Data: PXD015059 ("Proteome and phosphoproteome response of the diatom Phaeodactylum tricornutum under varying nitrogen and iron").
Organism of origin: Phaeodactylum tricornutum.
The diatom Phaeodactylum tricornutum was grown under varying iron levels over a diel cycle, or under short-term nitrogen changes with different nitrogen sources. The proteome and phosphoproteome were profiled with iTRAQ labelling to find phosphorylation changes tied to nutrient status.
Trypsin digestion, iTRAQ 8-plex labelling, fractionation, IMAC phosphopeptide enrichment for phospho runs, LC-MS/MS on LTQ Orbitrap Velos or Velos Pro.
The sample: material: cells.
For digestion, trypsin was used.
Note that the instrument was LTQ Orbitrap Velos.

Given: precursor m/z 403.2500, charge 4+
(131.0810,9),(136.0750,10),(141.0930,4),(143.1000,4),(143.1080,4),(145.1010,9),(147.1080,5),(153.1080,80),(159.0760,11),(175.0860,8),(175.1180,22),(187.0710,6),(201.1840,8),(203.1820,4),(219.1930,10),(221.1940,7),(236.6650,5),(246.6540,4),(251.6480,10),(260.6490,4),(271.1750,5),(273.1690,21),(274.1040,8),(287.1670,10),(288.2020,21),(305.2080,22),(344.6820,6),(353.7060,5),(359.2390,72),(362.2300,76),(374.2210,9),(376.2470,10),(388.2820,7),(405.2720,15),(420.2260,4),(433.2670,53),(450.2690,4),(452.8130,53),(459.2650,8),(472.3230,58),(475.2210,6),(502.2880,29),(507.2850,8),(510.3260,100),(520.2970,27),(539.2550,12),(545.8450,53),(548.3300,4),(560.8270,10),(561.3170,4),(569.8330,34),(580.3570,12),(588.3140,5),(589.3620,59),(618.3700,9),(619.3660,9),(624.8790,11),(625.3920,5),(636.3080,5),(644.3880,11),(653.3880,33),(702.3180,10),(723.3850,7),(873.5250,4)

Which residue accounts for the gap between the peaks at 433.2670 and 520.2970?
Here the gap is 87.0300, a match for serine (S) with its residue mass of 87.0320.

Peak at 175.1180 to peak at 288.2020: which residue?
That is a gap of 113.0840, so it matches leucine or isoleucine (L/I) (residue mass 113.0841).

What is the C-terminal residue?
R (arginine).

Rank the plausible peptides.
#1 [iTRAQ8plex]-GASADK[iTRAQ8plex]IALR [99%]

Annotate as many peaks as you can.
int(AS-CO)	131.0810
int(AS)	159.0760
y1	175.1180
int(AD)	187.0710
y4²⁺	236.6650
y2-NH3	271.1750
int(SAD)	274.1040
y2	288.2020
y3	359.2390
b1	362.2300
a2	405.2720
b2	433.2670
y5²⁺	452.8130
y4	472.3230
b3-H2O	502.2880
y6²⁺	510.3260
b3	520.2970
y7²⁺	545.8450
int(DK[iTRAQ8plex])	548.3300
b6-H2O²⁺	560.8270
b6-NH3²⁺	561.3170
b6²⁺	569.8330
y8-H2O²⁺	580.3570
y8²⁺	589.3620
int(ADK[iTRAQ8plex])	619.3660
y9²⁺	624.8790
b8-NH3²⁺	653.3880

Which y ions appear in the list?
y1, y2, y3, y4, y5, y6, y7, y8 and y9.

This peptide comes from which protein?
Protein fucoxanthin chlorophyll a/c protein (Lhcr3, B7FSP4), residues 160 to 169.

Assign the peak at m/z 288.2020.
mz=288.2020; ion=y2; description=the last 2 residues (LR), charge 1+

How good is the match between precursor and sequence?
Calculation gives m/z 403.2516, hence an error of -3.9 ppm.